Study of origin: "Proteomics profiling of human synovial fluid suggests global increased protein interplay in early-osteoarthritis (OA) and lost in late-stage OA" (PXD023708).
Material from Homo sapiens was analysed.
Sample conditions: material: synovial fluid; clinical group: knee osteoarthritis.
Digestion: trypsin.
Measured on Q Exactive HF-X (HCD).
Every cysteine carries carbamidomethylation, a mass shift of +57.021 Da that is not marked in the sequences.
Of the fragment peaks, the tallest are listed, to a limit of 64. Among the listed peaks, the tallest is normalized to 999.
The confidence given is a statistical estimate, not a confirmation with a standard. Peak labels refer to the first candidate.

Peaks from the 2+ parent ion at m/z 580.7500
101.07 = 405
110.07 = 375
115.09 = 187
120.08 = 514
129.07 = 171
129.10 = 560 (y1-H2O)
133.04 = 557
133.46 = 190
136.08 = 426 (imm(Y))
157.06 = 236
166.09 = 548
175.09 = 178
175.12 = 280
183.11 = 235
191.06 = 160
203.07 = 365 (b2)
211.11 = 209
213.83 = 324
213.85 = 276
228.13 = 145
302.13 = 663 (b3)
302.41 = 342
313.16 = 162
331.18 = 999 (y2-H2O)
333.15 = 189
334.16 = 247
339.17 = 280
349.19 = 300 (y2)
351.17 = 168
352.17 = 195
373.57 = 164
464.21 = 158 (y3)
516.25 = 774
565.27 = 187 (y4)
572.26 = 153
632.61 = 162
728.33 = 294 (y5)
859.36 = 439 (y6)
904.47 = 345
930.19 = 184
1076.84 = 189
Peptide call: SDVMYTDW(ox)K - leaning
Observed mass: 1159.485 Da